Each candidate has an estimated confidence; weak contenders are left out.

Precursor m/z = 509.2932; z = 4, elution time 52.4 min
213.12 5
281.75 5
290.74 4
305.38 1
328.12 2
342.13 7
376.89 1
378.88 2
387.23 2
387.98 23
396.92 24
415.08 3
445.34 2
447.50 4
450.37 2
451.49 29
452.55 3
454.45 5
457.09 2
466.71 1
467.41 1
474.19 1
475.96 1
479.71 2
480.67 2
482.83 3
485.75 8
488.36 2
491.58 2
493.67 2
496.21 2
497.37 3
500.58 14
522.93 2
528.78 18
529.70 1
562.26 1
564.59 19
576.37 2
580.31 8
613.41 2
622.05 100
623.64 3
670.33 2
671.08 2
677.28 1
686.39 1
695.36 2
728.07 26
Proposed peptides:
#1 [TMTpro]-RPQVTLQDPDEK[TMTpro], confident, 99%
Chemical formula: C76[13C]14H150N20[15N]4O28
Precursor mass error: +1.7 ppm
Organism: Mus musculus
Order not fixed by the main ion series: R1-L6, P9-D10
Peak annotations:
y1: 451.49
y2: 580.31
y2²⁺: 290.74
y4²⁺: 396.92
y5²⁺: 454.45
b6²⁺: 500.58
b7²⁺: 564.59
b8²⁺: 622.05
b10²⁺: 728.07
y1 13C: 452.55

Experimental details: Source organism: Mus musculus. Experimental condition: material: retina; mixed conditions: nine mouse strains at 4, 12 and 18 months, both sexes, plus pooled carrier channel. The digest was prepared with trypsin. MS instrument: Orbitrap Eclipse | fragmentation: CID. Fragment tolerance: 0.5 m/z.